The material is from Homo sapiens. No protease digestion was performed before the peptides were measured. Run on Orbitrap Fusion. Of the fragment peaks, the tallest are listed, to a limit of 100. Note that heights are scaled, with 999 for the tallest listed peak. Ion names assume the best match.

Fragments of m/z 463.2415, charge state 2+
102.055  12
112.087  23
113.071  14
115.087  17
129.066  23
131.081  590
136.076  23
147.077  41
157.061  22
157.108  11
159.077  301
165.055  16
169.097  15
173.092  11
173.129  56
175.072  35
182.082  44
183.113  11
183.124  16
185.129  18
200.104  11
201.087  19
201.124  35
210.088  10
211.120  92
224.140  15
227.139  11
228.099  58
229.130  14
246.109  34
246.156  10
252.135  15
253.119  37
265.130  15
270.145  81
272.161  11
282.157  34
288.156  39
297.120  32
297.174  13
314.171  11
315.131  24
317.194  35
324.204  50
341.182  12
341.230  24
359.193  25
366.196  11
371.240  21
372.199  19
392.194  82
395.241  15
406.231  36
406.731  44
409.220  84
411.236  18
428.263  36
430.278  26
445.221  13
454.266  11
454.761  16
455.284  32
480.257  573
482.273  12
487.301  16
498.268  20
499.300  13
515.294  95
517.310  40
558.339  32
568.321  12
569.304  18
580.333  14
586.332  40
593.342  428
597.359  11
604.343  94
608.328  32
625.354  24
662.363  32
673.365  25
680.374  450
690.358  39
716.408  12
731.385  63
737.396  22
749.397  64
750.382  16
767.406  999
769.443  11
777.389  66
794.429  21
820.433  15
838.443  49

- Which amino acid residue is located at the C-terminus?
  The residue is tyrosine (Y).

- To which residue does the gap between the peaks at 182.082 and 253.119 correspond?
  A gap of 71.037 fits alanine (A), residue mass 71.037.

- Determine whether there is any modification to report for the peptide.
  No, there is none to report.

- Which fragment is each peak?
  182.08,y1 +Y
253.12,y2 +A
409.22,y3 +R
480.26,y4 +A
593.34,y5 +L
297.17,y5^2+
680.37,y6 +S
767.41,y7 +S
838.44,y8 +A
159.08,b2 +SA
246.11,b3 +S
673.37,b7
392.19,y3-17
662.36,y6-18
749.40,y7-18
750.38,y7-17
820.43,y8-18
228.10,b3-18
315.13,b4-18
131.08,a2
147.08,int SS-28
157.06,int SS-18
173.13,int SL-28
175.07,int SS
183.11,int SL-18
185.13,int LA
201.12,int SL
270.15,int SSL-18
272.16,int SLA
288.16,int SSL
341.23,int LAR
359.19,int ASSL
428.26,int SLAR
112.09,R-17 immonium
136.08,Y immonium

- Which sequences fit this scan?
  SASSLARAY, probability 99%